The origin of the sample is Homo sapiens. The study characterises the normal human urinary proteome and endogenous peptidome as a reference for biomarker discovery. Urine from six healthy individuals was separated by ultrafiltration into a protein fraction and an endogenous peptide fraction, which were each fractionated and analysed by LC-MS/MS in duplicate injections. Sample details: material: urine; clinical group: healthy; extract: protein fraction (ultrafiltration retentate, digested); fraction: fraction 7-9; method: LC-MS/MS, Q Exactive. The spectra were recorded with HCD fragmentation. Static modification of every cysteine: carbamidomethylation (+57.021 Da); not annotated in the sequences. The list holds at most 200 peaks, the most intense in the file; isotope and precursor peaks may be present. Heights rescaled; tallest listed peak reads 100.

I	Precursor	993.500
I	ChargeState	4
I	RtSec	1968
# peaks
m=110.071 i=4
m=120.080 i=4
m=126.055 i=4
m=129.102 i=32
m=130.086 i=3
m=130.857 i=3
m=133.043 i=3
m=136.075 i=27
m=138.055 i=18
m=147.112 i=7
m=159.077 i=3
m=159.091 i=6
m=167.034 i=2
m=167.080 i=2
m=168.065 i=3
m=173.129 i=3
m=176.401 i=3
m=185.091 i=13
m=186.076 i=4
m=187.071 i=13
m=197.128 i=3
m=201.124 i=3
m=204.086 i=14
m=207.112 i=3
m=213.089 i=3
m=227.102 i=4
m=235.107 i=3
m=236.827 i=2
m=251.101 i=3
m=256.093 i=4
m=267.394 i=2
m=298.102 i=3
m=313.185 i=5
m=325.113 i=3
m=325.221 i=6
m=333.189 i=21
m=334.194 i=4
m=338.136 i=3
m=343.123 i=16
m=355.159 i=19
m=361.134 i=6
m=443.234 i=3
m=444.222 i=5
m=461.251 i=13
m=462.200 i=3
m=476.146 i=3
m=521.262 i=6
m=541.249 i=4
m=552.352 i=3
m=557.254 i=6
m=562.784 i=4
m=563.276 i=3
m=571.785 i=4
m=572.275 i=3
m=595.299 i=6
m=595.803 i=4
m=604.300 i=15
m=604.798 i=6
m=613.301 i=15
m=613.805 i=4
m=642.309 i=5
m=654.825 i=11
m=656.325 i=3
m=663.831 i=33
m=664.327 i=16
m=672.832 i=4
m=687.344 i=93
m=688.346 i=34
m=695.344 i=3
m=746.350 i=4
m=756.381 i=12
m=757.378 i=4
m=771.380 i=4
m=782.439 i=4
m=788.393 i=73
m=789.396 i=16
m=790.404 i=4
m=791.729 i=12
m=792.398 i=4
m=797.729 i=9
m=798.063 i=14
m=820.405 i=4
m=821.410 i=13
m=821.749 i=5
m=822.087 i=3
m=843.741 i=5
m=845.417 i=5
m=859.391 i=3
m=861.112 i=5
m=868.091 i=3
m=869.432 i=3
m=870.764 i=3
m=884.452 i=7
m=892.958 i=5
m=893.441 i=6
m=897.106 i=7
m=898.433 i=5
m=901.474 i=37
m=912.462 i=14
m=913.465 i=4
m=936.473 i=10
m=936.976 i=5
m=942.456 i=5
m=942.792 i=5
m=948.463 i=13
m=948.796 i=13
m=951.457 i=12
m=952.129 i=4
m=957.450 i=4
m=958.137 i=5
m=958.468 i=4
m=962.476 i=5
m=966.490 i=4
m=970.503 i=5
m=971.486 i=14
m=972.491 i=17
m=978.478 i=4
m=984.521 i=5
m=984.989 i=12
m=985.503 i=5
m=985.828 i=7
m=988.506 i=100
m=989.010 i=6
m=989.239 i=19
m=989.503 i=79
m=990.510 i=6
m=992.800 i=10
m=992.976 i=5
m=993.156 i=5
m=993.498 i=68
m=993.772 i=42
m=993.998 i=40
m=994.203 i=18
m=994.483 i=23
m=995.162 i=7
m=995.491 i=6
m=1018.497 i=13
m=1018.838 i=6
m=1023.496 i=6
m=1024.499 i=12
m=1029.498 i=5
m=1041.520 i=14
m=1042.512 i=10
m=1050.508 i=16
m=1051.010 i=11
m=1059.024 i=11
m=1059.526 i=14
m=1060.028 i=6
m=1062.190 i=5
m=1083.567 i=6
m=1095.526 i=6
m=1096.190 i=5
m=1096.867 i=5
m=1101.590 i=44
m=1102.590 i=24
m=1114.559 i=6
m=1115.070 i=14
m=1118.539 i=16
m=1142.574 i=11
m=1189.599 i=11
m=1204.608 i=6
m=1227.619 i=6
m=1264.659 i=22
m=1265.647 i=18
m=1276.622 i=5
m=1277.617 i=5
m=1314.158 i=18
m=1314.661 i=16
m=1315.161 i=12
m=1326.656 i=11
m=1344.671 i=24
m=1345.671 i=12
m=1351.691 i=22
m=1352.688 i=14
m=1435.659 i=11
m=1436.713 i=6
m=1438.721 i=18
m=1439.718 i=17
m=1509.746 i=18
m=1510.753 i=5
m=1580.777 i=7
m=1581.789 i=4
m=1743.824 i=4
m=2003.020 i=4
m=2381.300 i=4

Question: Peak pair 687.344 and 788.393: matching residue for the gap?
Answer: A residue mass of 101.048, that of threonine (T), matches the observed gap of 101.049.

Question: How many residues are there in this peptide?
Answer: Length: 37 residues.

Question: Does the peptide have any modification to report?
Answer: Modifications to report: none.

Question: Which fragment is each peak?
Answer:
* 129.102 = y1-H2O
* 130.086 = y1-NH3
* 136.075 = immonium Y
* 147.112 = y1
* 159.077 = a2
* 159.091 = immonium W
* 167.080 = int SP-H2O
* 173.129 = int LS-CO
* 185.091 = int SP
* 187.071 = b2
* 197.128 = int PV
* 201.124 = int LS
* 207.112 = int YA-CO
* 227.102 = int PE
* 235.107 = int YA
* 251.101 = int SY
* 256.093 = b3-H2O
* 313.185 = int PSK
* 325.221 = int PVK
* 333.189 = y2
* 334.194 = y2 iso1
* 338.136 = int SSY
* 343.123 = b4-H2O
* 355.159 = int PEQ
* 361.134 = b4
* 444.222 = y3-NH3
* 461.251 = y3
* 521.262 = b11++
* 552.352 = int PVKAGV
* 557.254 = b6
* 562.784 = b12-H2O++
* 563.276 = b12-NH3++
* 571.785 = b12++
* 572.275 = y4-H2O
* 613.301 = b13-H2O++
* 613.805 = b13-H2O++ iso1
* 663.831 = b14-H2O++
* 664.327 = b14-H2O++ iso1
* 672.832 = b14++
* 687.344 = y5
* 688.346 = y5 iso1
* 756.381 = b8
* 757.378 = b8 iso1
* 771.380 = y6-NH3
* 788.393 = y6
* 789.396 = y6 iso1
* 790.404 = y6 iso2
* 797.729 = b23+++
* 798.063 = b23+++ iso1
* 820.405 = b17-NH3++
* 821.410 = b24+++
* 821.749 = b24+++ iso1
* 822.087 = b24+++ iso2
* 884.452 = y7-NH3
* 892.958 = b18++
* 901.474 = y7
* 912.462 = b10
* 913.465 = b10 iso1
* 936.473 = b19++
* 936.976 = b19++ iso1
* 957.450 = b28+++
* 970.503 = y8-H2O
* 971.486 = y8-NH3
* 984.989 = b20-NH3++
* 988.506 = y8
* 989.239 = p-NH3++++
* 989.503 = y8 iso1
* 990.510 = y8 iso2
* 993.498 = p++++
* 995.162 = b29+++
* 995.491 = b29+++ iso1
* 1023.496 = b11-H2O
* 1024.499 = b11-NH3
* 1041.520 = b11
* 1050.508 = b21++
* 1051.010 = b21++ iso1
* 1083.567 = y9-H2O
* 1095.526 = b32+++
* 1096.190 = y30+++
* 1101.590 = y9
* 1102.590 = y9 iso1
* 1114.559 = b22++
* 1115.070 = b22++ iso1
* 1142.574 = b12
* 1264.659 = y10
* 1265.647 = y22++
* 1314.158 = y23++
* 1314.661 = y23++ iso1
* 1315.161 = y23++ iso2
* 1326.656 = b14-H2O
* 1344.671 = b14
* 1345.671 = b14 iso1
* 1351.691 = y11
* 1352.688 = y11 iso1
* 1438.721 = y12
* 1439.718 = y12 iso1
* 1509.746 = y13
* 1510.753 = y13 iso1
* 1580.777 = y14
* 1581.789 = y14 iso1
* 1743.824 = y15

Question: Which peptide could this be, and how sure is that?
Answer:
1. ADSSPVKAGVETTTPSKQSNNKYAASSYLSLTPEQWK: confident